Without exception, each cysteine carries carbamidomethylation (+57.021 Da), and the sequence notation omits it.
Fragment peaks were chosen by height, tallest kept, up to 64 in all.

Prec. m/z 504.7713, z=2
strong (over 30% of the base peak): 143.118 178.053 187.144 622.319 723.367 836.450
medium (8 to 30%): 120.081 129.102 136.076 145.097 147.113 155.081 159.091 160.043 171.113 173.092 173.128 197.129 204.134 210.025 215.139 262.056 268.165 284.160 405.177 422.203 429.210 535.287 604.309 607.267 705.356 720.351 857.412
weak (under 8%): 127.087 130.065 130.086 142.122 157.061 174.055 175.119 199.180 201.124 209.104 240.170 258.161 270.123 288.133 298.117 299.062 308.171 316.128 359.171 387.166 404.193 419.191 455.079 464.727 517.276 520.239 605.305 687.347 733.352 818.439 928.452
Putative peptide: ATITSLW(diox)GK (90%)
Elemental formula: C45H73N11O15
Monoisotopic mass: 1007.5288 Da
Error: -0.7 ppm
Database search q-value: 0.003
Precursor neutral mass: 1007.528 Da
Ion assignments:
y6	723.367
y5	622.319
TI-CO internal	187.144
y7	836.450
a2	145.097
y3	422.203
b2	173.092
y6-H2O	705.356
TI internal	215.139
b3-H2O	268.165
y1-H2O	129.102
y4	535.287
y2	204.134
y3-NH3	405.177
y1	147.113
b2-H2O	155.081
SL-CO internal	173.128
TI-H2O internal	197.129
y5-H2O	604.309
imm. W	159.091
TSLW(diox) internal	520.239
y7-H2O	818.439
y1-NH3	130.086
SL internal	201.124
y3-H2O	404.193
y4-H2O	517.276
SLW(diox) internal	419.191

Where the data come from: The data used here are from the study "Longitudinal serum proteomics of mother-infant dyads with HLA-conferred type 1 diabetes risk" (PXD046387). Species of origin: Homo sapiens. Sample details: material: cord blood serum; clinical group: HLA-conferred type 1 diabetes risk; time: birth. The proteins were cleaved with trypsin. The measurements used Q Exactive HF as the mass spectrometer and HCD for fragmentation.